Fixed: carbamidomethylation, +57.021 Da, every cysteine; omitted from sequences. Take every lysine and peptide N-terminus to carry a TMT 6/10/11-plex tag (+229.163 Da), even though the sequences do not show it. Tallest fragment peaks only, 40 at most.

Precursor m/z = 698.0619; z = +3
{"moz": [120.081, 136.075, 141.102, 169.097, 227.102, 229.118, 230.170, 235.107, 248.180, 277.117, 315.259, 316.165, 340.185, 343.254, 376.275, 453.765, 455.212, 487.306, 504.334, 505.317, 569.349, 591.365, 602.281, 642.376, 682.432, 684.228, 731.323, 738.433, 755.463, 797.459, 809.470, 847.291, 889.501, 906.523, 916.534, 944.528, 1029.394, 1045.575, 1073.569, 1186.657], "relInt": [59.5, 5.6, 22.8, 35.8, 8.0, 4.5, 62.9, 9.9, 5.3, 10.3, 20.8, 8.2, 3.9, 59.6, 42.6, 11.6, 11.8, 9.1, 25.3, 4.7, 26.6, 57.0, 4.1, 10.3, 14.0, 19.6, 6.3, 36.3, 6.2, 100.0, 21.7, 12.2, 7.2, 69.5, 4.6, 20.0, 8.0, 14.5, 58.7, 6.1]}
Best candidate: IPELDFEIPAFSQK
Match confidence: 99%
Mods: only the fixed ones | Calculated monoisotopic mass: 2091.1658 Da | Error: -0.9 ppm | Explained intensity: 92% | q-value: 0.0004 | Organism: Homo sapiens
Peak annotations:
120.081,F immonium
141.102,int. PA-CO
169.097,int. PA
227.102,int. PE
229.118,int. LD
230.170,intact tag
235.107,int. FS
277.117,int. FE
315.259,a(1)
316.165,int. PAF
340.185,int. PEL
343.254,b(1)
376.275,y(1)
453.765,y(6)++
455.212,int. PELD
487.306,y(2)-NH3
504.334,y(2)
569.349,b(3)
591.365,y(3)
602.281,int. PELDF
682.432,b(4)
731.323,int. PELDFE
738.433,y(4)
797.459,b(5)
809.470,y(5)
889.501,y(6)-NH3
906.523,y(6)
916.534,a(6)
944.528,b(6)
1045.575,a(7)
1073.569,b(7)
1186.657,b(8)

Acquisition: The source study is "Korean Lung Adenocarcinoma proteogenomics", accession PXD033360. This one is from Homo sapiens. Sample conditions: material: lung tissue; clinical group: never-smoker lung adenocarcinoma without EGFR or ALK alteration; extract: tryptic peptides, high-pH reversed-phase fraction, global proteome; fraction: 8. Proteolytic enzyme: trypsin. The spectra come from Q Exactive, and fragmentation was by HCD.